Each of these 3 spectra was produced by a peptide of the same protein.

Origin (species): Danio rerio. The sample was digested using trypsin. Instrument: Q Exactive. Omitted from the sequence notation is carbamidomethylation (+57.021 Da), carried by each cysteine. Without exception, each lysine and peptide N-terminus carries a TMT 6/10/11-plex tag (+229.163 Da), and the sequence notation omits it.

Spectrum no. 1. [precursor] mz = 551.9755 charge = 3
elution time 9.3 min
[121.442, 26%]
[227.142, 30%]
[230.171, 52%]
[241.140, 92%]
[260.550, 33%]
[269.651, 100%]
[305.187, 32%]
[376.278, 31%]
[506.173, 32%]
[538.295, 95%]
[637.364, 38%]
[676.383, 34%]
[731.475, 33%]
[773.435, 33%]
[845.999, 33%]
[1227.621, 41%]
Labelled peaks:
ion	m/z
y1 +K	376.278
y4 +DAN	676.383
y5 +P	773.435
b2++ +NH	241.140
b3 +G	538.295
b3++	269.651
b4 +V	637.364
whole tag	230.171
Rank 1: NHGVIMPDANK, high, 99%

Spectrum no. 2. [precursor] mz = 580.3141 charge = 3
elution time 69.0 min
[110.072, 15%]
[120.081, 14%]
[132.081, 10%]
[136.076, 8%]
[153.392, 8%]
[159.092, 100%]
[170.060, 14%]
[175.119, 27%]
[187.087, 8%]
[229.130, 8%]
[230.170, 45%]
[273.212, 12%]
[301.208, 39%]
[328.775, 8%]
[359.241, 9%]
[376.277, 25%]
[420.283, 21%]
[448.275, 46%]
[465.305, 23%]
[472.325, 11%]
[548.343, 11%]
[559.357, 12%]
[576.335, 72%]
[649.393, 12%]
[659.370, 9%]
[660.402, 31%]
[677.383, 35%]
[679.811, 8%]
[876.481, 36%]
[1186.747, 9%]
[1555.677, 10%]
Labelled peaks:
ion	m/z
y1 +R	175.119
y3 +LA	359.241
y4 +I	472.325
y5 +S	559.357
y6 +T	660.402
y8 +SE	876.481
b1 +A	301.208
b2 +F	448.275
b3 +Q	576.335
b4 +T	677.383
y2-NH3	229.130
b4-H2O	659.370
a1	273.212
a2	420.283
a3	548.343
imm(F)	120.081
imm(W)	159.092
whole tag	230.170
Rank 1: AFQTWSETSILAR, high, 99%

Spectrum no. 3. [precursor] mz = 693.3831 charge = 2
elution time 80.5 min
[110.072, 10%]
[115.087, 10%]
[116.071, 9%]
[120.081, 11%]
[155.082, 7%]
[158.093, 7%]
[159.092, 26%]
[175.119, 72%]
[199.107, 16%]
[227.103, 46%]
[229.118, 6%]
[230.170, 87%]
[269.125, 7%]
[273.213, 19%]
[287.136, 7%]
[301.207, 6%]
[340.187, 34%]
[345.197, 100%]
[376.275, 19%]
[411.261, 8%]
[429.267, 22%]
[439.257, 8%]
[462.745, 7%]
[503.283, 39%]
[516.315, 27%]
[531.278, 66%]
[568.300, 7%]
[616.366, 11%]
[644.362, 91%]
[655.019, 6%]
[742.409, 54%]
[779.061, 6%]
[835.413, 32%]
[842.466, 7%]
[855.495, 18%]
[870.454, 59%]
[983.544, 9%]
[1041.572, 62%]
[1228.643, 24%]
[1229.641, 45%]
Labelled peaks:
ion	m/z
y1 +R	175.119
y4 +LVE	516.315
y6 +PE	742.409
y7 +L	855.495
y8 +W	1041.572
b1 +D	345.197
b2 +W	531.278
b3 +L	644.362
b5 +PE	870.454
b6 +L	983.544
y1-NH3	158.093
y2-NH3	287.136
a2	503.283
a3	616.366
a5	842.466
internal PE-CO	199.107
internal PE	227.103
internal VE	229.118
internal LPE	340.187
internal PELV	439.257
internal PELVE	568.300
imm(W)	159.092
whole tag	230.170
Rank 1: DWLPELVER, high, 99%

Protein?
Methylmalonate-semialdehyde/malonate-semialdehyde dehydrogenase [acylating], mitochondrial (aldh6a1, Q6DHT4).

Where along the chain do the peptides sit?
AFQTWSETSILAR (79-91), NHGVIMPDANK (278-288), DWLPELVER (321-329).

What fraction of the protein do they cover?
33 of 525 residues, which is 6%.